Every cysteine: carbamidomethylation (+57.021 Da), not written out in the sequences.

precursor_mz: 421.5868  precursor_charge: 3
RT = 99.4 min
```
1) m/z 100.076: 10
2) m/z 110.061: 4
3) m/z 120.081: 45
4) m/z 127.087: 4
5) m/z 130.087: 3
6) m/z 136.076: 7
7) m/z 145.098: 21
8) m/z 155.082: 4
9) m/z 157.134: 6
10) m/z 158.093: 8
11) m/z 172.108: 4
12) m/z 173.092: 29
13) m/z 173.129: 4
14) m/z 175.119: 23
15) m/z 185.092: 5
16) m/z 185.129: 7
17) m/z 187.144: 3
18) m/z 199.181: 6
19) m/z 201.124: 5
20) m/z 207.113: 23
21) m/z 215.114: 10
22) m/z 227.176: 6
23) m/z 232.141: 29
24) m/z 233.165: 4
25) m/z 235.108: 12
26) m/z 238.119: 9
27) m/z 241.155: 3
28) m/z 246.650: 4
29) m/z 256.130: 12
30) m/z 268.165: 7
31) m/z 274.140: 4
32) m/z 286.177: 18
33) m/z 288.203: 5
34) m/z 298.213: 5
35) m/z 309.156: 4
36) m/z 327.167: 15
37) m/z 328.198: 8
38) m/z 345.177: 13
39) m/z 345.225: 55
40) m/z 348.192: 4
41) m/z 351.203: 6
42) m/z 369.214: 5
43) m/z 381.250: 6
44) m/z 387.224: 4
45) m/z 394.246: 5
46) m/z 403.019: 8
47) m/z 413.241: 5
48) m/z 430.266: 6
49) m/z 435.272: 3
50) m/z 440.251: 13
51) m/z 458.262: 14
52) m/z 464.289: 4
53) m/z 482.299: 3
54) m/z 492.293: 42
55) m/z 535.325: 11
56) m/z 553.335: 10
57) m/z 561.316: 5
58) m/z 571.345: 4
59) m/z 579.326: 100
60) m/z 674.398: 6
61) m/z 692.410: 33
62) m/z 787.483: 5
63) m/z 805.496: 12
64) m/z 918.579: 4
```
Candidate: ATTALLLSFLGR 0.99
Theoretical neutral mass: 1261.7394 Da
Precursor error: -0.7 ppm
Matched intensity: 85%
Cleavages seen: 10 of 11
Protein: Solute carrier family 22 member 11 (SLC22A11, Q9NSA0)
Neutral mass: 1261.739 Da
Annotation:
120.081: immonium F
145.098: a2
155.082: b2-H2O
157.134: int(AL-CO)
158.093: y1-NH3
173.092: b2
173.129: int(LS-CO)
175.119: y1
185.129: int(AL)
199.181: int(LL-CO)
201.124: int(LS)
207.113: int(SF-CO)
215.114: y2-NH3
227.176: int(LL)
232.141: y2
235.108: int(SF)
246.650: y4++
256.130: b3-H2O
268.165: int(TAL-H2O)
274.140: b3
286.177: int(TAL)
298.213: int(ALL)
327.167: b4-H2O
328.198: y3-NH3
345.177: b4
345.225: y3
348.192: int(LSF)
387.224: int(TTAL)
394.246: y7-H2O++
430.266: a5
440.251: b5-H2O
458.262: b5
492.293: y4
553.335: b6-H2O
561.316: y5-H2O
571.345: b6
579.326: y5
674.398: y6-H2O
692.410: y6
787.483: y7-H2O
805.496: y7
918.579: y8

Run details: The sample originates from Homo sapiens. Experimental condition: material: kidney tissue; method: LC-MS/MS, Q Exactive HF. Proteins were subjected to digestion with trypsin. Fragmentation method: HCD.